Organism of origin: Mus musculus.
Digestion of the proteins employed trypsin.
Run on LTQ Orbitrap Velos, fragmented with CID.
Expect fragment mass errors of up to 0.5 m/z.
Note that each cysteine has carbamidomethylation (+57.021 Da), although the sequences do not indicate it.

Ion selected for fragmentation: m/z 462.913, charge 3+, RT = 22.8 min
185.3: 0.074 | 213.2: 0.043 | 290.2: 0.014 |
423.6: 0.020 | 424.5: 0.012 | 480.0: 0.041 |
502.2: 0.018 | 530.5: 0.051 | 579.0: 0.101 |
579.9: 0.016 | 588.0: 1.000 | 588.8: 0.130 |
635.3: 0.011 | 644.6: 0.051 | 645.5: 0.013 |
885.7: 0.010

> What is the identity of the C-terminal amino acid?
R = arginine.

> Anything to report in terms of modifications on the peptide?
Nope.

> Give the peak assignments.
a(2) (185.3); b(2) (213.2); y(8)^2 (480.0); y(4) (502.2); y(9)^2 (530.5); y(10)-H2O^2 (579.0); y(10)^2 (588.0); y(11)^2 (644.6); b(8) (885.7)

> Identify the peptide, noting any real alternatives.
VIDTIKTNPDDR - 99%

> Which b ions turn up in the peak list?
b2 and b8.

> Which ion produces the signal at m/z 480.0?
For m/z 480.0, the assignment is y(8)^2: the last 8 residues (IKTNPDDR), charge 2+.